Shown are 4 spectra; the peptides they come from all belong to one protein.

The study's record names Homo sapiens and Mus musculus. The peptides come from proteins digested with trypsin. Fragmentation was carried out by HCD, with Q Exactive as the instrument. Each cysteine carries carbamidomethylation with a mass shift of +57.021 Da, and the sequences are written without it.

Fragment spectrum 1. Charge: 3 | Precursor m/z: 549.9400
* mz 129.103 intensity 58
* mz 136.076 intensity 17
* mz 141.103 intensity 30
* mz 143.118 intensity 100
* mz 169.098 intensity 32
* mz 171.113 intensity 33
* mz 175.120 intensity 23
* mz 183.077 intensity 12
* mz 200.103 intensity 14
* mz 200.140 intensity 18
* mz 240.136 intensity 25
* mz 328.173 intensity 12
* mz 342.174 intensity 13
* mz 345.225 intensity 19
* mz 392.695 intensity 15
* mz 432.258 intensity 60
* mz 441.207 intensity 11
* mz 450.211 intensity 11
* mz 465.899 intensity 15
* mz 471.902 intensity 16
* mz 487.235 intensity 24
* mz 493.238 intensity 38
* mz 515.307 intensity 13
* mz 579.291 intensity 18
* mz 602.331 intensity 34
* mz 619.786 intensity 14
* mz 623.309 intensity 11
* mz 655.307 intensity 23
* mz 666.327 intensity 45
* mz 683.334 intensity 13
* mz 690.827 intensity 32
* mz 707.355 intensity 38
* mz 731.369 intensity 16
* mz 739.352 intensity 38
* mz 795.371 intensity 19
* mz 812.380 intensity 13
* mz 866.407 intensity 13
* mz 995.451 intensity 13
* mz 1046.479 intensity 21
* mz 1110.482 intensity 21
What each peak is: 175.120 -> y1, 345.225 -> y3, 432.258 -> y4, 579.291 -> y5, 666.327 -> y6, 795.371 -> y7, 866.407 -> y8, 995.451 -> y9, 1110.482 -> y10, 619.786 -> y11²⁺, 655.307 -> y12²⁺, 690.827 -> y13²⁺, 739.352 -> y14²⁺, 493.238 -> y14³⁺, 171.113 -> b2, 602.331 -> y6-CH4SO, 731.369 -> y7-CH4SO, 1046.479 -> y10-CH4SO, 623.309 -> y12-CH4SO²⁺, 707.355 -> y14-CH4SO²⁺, 143.118 -> a2, 141.103 -> int(PA-CO), 169.098 -> int(PA), 200.140 -> int(AK), 240.136 -> int(PAA)
Best hit: AVPAAKDEAESM(+15.99)SGLR, 99%

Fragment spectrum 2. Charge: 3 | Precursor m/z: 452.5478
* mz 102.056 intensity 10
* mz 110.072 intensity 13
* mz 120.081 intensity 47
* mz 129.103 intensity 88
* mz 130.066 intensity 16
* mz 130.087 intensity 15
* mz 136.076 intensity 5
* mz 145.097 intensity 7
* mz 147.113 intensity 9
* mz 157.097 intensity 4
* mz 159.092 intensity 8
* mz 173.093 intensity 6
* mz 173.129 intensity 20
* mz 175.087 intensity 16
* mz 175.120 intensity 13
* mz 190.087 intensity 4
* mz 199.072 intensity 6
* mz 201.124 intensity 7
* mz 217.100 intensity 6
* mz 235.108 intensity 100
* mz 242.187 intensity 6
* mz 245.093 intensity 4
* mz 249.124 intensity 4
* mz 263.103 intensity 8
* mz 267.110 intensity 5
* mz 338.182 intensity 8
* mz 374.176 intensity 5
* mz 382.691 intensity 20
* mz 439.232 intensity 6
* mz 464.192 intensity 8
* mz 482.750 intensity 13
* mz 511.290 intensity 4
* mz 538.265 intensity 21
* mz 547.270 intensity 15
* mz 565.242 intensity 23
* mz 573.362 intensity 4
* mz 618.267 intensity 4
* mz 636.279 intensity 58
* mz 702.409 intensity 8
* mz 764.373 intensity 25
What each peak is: 175.120 -> y1, 464.192 -> y3, 565.242 -> y4, 636.279 -> y5, 764.373 -> y6, 382.691 -> y6²⁺, 439.232 -> y7²⁺, 482.750 -> y8²⁺, 547.270 -> y9²⁺, 263.103 -> b2, 618.267 -> y5-H2O, 374.176 -> y6-NH3²⁺, 538.265 -> y9-H2O²⁺, 245.093 -> b2-H2O, 235.108 -> a2, 145.097 -> int(AT-CO), 173.093 -> int(AT), 173.129 -> int(SL-CO), 201.124 -> int(SL), 242.187 -> int(LK), 102.056 -> imm E, 120.081 -> imm F
Best hit: DFESLKATCER, 99%

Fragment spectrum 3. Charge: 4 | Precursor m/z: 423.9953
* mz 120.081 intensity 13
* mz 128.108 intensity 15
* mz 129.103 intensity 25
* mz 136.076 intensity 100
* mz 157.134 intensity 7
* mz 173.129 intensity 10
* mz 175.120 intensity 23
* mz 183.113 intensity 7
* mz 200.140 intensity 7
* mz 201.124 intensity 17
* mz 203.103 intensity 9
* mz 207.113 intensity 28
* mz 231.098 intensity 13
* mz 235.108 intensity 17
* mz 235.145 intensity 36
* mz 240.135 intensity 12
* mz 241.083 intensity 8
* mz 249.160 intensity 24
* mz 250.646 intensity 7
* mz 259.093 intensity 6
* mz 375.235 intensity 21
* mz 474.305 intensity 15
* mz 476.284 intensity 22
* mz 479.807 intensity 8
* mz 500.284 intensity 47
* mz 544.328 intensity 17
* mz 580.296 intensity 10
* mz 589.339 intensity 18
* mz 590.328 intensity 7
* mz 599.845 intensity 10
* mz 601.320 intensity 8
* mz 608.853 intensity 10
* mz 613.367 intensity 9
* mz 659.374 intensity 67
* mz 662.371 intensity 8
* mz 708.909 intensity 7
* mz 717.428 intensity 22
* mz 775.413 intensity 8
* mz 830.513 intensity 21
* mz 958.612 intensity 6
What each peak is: 175.120 -> y1, 375.235 -> y3, 474.305 -> y4, 717.428 -> y6, 830.513 -> y7, 958.612 -> y8, 479.807 -> y8²⁺, 544.328 -> y9²⁺, 608.853 -> y10²⁺, 659.374 -> y11²⁺, 708.909 -> y12²⁺, 599.845 -> y10-H2O²⁺, 249.160 -> a2, 173.129 -> int(VT-CO), 183.113 -> int(VT-H2O), 201.124 -> int(VT), 203.103 -> int(TE-CO), 231.098 -> int(TE), 241.083 -> int(EE-H2O), 259.093 -> int(EE), 136.076 -> imm Y
Best hit: LYVTEEKLKDVTVR, 99%

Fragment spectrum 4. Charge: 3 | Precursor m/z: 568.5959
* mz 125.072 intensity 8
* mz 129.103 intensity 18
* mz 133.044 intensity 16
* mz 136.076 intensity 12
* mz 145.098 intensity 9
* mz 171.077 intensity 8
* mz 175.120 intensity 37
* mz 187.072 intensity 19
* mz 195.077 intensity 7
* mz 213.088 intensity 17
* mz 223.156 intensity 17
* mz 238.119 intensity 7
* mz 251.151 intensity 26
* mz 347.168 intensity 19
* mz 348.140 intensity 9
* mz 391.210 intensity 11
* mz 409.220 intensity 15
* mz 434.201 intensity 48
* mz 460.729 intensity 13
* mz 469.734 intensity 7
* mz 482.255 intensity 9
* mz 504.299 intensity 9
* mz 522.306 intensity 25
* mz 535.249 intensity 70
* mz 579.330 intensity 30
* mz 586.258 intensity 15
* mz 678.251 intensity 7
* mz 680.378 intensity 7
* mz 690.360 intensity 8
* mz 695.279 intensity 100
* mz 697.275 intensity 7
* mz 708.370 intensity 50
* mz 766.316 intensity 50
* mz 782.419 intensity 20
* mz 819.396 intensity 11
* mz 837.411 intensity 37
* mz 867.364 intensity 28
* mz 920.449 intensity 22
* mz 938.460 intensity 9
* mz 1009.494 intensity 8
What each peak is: 175.120 -> y1, 347.168 -> y3, 434.201 -> y4, 535.249 -> y5, 695.279 -> y6, 348.140 -> y6²⁺, 766.316 -> y7, 867.364 -> y8, 251.151 -> b2, 409.220 -> b4, 522.306 -> b5, 579.330 -> b6, 708.370 -> b7, 837.411 -> b8, 938.460 -> b9, 469.734 -> b9²⁺, 1009.494 -> b10, 678.251 -> y6-NH3, 391.210 -> b4-H2O, 504.299 -> b5-H2O, 690.360 -> b7-H2O, 819.396 -> b8-H2O, 920.449 -> b9-H2O, 460.729 -> b9-H2O²⁺, 223.156 -> a2, 680.378 -> a7, 187.072 -> int(GE), 133.044 -> imm C(cam)
Best hit: HLGTLGEETACTSGDR, 99%

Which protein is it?
Myosin phosphatase Rho-interacting protein (Mprip, Q5SWZ5, Mus musculus).